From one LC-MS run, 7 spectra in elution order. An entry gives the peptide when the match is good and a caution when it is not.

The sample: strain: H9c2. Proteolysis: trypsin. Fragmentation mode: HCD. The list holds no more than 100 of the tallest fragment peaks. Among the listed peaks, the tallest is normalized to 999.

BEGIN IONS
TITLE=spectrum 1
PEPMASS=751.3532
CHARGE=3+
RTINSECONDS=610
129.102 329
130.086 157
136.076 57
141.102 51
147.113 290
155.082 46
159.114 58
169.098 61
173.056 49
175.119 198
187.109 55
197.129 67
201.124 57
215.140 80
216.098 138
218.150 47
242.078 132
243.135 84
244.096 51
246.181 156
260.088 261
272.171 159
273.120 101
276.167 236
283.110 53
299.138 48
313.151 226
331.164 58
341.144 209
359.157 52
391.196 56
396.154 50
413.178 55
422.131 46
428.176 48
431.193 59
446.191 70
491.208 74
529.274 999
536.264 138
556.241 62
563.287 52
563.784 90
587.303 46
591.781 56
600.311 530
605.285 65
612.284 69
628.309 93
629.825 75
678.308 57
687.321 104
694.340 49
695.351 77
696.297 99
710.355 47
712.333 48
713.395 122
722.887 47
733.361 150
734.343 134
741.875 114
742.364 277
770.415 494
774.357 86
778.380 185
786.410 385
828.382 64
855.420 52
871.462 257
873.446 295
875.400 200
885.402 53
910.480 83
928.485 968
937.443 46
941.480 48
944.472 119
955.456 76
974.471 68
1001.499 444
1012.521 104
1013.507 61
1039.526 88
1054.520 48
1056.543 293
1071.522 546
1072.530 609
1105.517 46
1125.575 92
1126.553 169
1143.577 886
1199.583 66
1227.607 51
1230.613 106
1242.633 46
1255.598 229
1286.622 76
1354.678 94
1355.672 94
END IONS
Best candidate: LTM(+15.99)YGNPATSQPVTSSNHSSR picked at isotope +1 (confidence 90%)
Formula: C92H147N29O35S
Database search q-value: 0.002
Interpreted peaks: 1072.53 = y10 M+1, 1071.52 = y10, 875.40 = y8, 175.12 = y1, 778.38 = y15^2, 536.26 = y10^2, 687.32 = y6, 774.36 = y7, 215.14 = b2, 1286.62 = y12, 974.47 = y9, 197.13 = b2-18, 1199.58 = y11, 136.08 = imm(Y), 591.78 = y11-17^2, 694.34 = y13^2

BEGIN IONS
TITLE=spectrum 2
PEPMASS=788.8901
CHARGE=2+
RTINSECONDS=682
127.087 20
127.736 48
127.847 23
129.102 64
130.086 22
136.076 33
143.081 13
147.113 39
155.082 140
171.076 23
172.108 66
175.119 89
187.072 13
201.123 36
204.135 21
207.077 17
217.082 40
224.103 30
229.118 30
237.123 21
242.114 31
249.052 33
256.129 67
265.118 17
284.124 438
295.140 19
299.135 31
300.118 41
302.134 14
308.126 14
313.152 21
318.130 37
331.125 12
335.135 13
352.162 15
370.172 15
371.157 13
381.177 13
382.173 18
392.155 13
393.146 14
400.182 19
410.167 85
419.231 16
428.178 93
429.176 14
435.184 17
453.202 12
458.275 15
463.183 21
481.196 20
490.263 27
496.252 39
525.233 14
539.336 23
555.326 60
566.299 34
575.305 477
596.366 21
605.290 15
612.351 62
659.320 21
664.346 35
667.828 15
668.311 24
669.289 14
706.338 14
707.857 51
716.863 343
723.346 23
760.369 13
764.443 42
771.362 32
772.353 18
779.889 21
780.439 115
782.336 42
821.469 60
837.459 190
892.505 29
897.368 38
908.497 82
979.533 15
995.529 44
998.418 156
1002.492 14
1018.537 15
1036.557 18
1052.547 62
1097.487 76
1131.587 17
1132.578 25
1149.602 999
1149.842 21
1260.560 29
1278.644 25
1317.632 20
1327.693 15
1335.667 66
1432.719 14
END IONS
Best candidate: GSPGEPGSAGPAGPP(+15.99)GLR (confidence 70%); or anything else (confidence 30%)
Interpreted peaks: 1149.60 = y13, 575.31 = y13^2, 284.12 = internal PGE, 716.86 = y16^2, 837.46 = y9, 155.08 = internal PG, 780.44 = y8, 428.18 = b5, 175.12 = y1, 410.17 = b5-18, 908.50 = y10, 1335.67 = y15, 612.35 = y6, 1052.55 = y12, 555.33 = y5, 707.86 = y16-18^2, 995.53 = y11, 566.30 = y13-18^2, 242.11 = b3, 299.14 = b4, 224.10 = b3-18, 1278.64 = y14, 1132.58 = y13-17, 171.08 = internal P(+15.99)G, 313.15 = internal PGSA, 779.89 = precursor-18^2, 127.09 = internal PG-28, 400.18 = a5, 1131.59 = y13-18, 419.23 = y9^2, 458.28 = y4, 370.17 = internal PGSAG, 669.29 = b8, 525.23 = b6, 1432.72 = y16, 187.07 = internal GE, 143.08 = internal P(+15.99)G-28, 381.18 = internal PGEP, 371.16 = internal SPGE

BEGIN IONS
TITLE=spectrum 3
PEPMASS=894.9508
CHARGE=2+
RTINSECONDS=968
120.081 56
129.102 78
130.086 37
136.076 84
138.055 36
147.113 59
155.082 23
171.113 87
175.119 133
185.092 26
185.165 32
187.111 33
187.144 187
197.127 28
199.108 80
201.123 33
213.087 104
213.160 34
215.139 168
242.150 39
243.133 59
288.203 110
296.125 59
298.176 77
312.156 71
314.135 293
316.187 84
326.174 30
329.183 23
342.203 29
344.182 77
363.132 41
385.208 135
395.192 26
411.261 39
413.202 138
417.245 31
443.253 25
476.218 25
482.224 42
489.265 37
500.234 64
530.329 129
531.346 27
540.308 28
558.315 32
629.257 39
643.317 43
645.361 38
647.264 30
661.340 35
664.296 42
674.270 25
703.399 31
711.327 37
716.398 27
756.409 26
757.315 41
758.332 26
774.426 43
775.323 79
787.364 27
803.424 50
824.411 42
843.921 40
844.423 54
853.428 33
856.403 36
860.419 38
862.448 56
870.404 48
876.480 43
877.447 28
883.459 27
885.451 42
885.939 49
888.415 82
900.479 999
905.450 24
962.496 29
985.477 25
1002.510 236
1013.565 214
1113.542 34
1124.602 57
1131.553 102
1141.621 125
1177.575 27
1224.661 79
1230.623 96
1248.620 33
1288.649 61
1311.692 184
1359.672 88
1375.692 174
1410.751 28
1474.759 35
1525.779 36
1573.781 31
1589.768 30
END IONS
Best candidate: TPDVSM(+15.99)QLPSADLELR picked at isotope +1 (confidence 99%)
Formula: C75H126N20O28S
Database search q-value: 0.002
Interpreted peaks: 900.48 = y8, 314.14 = b3, 1013.57 = y9, 1311.69 = y12-64, 1375.69 = y12, 215.14 = internal LE-28, 413.20 = b4, 385.21 = a4, 175.12 = y1, 530.33 = y4, 1141.62 = y10, 288.20 = y2, 213.09 = internal PD, 171.11 = a2, 888.42 = b8, 199.11 = b2, 1224.66 = y11-64, 775.32 = b7, 298.18 = internal LPS, 312.16 = internal PDV, 500.23 = b5, 1288.65 = y11, 296.13 = b3-18, 243.13 = internal LE, 1124.60 = y10-17, 862.45 = precursor-64^2, 844.42 = y15^2 M+1, 803.42 = y7, 885.94 = precursor-17^2, 870.40 = b8-18, 885.45 = precursor-18^2, 482.22 = b5-18, 824.41 = b8-64, 757.32 = b7-18, 363.13 = internal SM(+15.99)Q, 843.92 = y15^2, 629.26 = b6-18, 242.15 = internal QL, 860.42 = a8, 645.36 = y5, 711.33 = b7-64, 1525.78 = y14-64, 1474.76 = y13, 417.25 = y3, 1589.77 = y14, 647.26 = b6, 1410.75 = y13-64, 716.40 = y6, 883.46 = y8-17, 395.19 = b4-18, 185.09 = internal PS, 476.22 = internal SM(+15.99)QL, 985.48 = b9

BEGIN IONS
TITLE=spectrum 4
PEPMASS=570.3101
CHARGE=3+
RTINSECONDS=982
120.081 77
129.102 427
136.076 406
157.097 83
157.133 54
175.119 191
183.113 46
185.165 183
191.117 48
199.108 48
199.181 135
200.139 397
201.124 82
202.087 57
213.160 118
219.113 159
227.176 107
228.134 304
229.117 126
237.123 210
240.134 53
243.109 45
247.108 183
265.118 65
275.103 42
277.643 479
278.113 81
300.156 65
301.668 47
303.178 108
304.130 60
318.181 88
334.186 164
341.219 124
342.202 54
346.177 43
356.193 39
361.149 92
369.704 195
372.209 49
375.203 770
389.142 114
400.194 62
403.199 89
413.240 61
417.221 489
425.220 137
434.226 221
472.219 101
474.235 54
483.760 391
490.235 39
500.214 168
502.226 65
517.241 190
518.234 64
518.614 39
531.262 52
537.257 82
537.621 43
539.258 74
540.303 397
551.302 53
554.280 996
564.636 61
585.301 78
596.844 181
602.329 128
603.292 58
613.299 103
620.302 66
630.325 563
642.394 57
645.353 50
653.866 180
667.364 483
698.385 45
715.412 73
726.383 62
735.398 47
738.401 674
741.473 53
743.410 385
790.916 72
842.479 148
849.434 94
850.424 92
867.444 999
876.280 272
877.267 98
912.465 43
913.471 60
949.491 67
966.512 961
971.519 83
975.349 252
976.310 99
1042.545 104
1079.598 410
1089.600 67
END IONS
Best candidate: GVT(-18.01)YNIIVEALHNQR (confidence 90%)
Formula: C76H121N23O22
Mass error: +1.6 ppm
Interpreted peaks: 867.44 = y7, 554.28 = y4, 966.51 = y8, 375.20 = a4, 738.40 = y6, 630.33 = b6, 417.22 = y3, 667.36 = y5, 277.64 = y4^2, 129.10 = a2, 1079.60 = y9, 136.08 = imm(Y), 200.14 = internal NI-28, 540.30 = y9^2, 483.76 = y8^2, 743.41 = b7, 228.13 = internal NI, 434.23 = y7^2, 369.70 = y6^2, 175.12 = y1, 517.24 = b5, 247.11 = internal T(-18.01)Y, 185.17 = internal IV-28, 596.84 = y10^2, 653.87 = y11^2, 500.21 = b5-17, 334.19 = y5^2, 219.11 = internal T(-18.01)Y-28, 842.48 = b8, 425.22 = y7-18^2, 199.18 = internal II-28, 602.33 = a6, 229.12 = internal VE, 341.22 = internal NII, 213.16 = internal IV, 303.18 = y2, 227.18 = internal II, 613.30 = b6-17, 849.43 = y7-18, 361.15 = internal T(-18.01)YN, 850.42 = y7-17, 403.20 = b4, 157.10 = b2, 971.52 = b9, 201.12 = internal VE-28, 537.26 = y4-17, 278.11 = internal YN, 715.41 = a7, 949.49 = y8-17, 300.16 = internal VEA, 726.38 = b7-17, 400.19 = y3-17, 413.24 = internal IVEA, 564.64 = precursor-17^3, 474.24 = internal T(-18.01)YNI, 342.20 = internal IVE, 551.30 = y14^3, 240.13 = b3, 645.35 = y11-17^2, 735.40 = y12^2, 183.11 = internal VT(-18.01), 243.11 = internal NQ, 346.18 = internal VT(-18.01)Y

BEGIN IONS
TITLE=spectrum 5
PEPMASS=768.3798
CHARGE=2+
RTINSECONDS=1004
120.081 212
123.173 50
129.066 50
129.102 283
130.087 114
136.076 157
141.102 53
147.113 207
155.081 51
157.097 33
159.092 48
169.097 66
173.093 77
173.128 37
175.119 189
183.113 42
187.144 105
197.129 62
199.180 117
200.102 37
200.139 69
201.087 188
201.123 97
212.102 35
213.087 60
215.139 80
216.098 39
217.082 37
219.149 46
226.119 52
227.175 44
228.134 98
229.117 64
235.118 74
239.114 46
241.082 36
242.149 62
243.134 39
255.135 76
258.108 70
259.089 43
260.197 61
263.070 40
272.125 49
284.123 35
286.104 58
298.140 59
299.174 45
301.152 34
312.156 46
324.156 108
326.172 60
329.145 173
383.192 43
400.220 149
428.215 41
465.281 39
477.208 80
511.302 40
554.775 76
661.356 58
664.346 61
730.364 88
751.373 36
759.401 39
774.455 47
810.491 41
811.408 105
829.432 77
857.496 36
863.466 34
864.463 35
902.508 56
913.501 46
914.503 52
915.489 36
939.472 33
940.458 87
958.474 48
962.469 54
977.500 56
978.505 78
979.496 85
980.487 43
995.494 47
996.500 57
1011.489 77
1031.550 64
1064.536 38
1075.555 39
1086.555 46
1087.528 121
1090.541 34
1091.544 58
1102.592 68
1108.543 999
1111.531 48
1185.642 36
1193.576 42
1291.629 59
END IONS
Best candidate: AEAGVPAEFGIW(+31.99)TR (confidence 85%); or anything else (confidence 15%)
Formula: C69H102N18O22
Mass error: +2.2 ppm
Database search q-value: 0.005
Interpreted peaks: 1108.54 = y9, 120.08 = imm(F), 175.12 = y1, 201.09 = b2, 329.15 = b4, 400.22 = a5, 811.41 = y6, 228.13 = internal AGV, 940.46 = y7, 477.21 = y3-17, 173.09 = a2, 1011.49 = y8, 554.78 = y9^2, 258.11 = internal EAG, 664.35 = y5, 298.14 = internal PAE, 272.13 = b3, 159.09 = imm(W), 428.22 = b5, 1090.54 = y9-18, 301.15 = a4

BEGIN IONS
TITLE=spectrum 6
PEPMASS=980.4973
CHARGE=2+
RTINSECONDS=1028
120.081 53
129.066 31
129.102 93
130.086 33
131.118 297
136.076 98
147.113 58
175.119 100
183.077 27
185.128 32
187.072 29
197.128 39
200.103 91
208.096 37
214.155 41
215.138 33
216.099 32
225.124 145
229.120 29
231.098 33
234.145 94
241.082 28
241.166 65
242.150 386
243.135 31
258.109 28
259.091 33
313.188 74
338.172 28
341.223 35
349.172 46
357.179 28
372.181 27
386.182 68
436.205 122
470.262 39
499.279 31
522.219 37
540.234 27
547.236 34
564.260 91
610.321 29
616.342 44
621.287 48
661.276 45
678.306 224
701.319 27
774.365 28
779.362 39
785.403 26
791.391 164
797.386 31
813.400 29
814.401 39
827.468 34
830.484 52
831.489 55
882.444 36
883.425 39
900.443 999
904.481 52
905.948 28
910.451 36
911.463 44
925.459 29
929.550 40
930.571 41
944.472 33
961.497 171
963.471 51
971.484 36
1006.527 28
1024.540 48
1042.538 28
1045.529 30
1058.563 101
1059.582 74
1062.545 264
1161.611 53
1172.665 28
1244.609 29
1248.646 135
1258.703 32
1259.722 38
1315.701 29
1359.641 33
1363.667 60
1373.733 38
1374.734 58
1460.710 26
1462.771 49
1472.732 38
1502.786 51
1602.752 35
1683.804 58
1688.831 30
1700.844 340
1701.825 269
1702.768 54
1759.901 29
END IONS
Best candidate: AQAGEQ(+0.98)DSIEVTLGLEAAR picked at isotope +1 (confidence 55%); or AQAGEQDSIEVTLGLEAAR picked at isotope +2 (confidence 15%); or anything else (confidence 30%)
The 1 Da shift has two readings: isotope or deamidation.
Interpreted peaks (best match): 175.12 = y1, 200.10 = b2, 1374.73 = y13 M+1, 831.49 = y8 M+1, 830.48 = y8, 1502.79 = y14, 616.34 = y6, 929.55 = y9, 1373.73 = y13, 971.48 = precursor-17^2, 944.47 = y18^2, 1258.70 = y12, 1688.83 = y16, 1759.90 = y17, 183.08 = b2-17

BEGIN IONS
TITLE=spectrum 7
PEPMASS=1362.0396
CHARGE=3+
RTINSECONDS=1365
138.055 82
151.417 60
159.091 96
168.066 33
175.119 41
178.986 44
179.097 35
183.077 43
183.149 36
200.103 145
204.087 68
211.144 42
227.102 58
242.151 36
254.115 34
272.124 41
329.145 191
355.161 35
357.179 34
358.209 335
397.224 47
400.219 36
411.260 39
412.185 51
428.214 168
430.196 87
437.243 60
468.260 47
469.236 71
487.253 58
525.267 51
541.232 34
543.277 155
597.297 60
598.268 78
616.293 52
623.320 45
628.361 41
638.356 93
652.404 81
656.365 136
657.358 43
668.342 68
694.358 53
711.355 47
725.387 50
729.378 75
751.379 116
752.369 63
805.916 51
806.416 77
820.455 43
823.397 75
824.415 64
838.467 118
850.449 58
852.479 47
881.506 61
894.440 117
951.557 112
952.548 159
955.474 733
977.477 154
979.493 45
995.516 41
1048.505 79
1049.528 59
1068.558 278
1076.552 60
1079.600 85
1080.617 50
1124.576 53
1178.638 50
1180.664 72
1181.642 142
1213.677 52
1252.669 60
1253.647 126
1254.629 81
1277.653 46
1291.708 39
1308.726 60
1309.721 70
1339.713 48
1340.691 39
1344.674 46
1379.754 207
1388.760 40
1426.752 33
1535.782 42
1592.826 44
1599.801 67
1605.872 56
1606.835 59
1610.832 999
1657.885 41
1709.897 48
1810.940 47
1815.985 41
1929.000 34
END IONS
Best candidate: AQEVPLSLLQTQAPEPLWAEATVPSSSAILPELEEPGGK picked at isotope +1 (confidence 98%)
Formula: C183H292N44O61
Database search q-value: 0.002
Interpreted peaks: 1610.83 = y16, 955.47 = y9, 358.21 = y4, 1068.56 = y10, 1379.75 = b13, 329.15 = b3, 428.21 = b4, 543.28 = internal PSSSAI, 200.10 = b2, 1181.64 = y11, 838.47 = b8, 951.56 = b9, 159.09 = imm(W), 638.36 = b6, 430.20 = internal PSSSA, 1079.60 = b10, 652.40 = internal PLSLLQ, 598.27 = internal PELEE, 806.42 = y16^2 M+1, 729.38 = y7, 1180.66 = b11, 469.24 = y5-18, 1309.72 = b12 M+1, 668.34 = internal PLWAEA, 1252.67 = y12, 1308.73 = b12, 437.24 = internal PEPL, 487.25 = y5, 227.10 = internal PE, 694.36 = internal PEPLWA, 616.29 = y6, 805.92 = y16^2, 525.27 = b5, 725.39 = b7, 1339.71 = y13, 1709.90 = y17, 1810.94 = y18, 397.22 = internal PLW, 468.26 = internal PLWA, 623.32 = internal PEPLW, 1592.83 = y16-18, 183.08 = b2-17, 820.46 = b8-18, 211.14 = internal PL, 1815.99 = b17, 272.12 = internal AEA, 411.26 = internal PLSL, 242.15 = internal LQ, 400.22 = a4, 183.15 = internal PL-28, 357.18 = internal QEV, 254.12 = internal AEA-18, 1426.75 = y14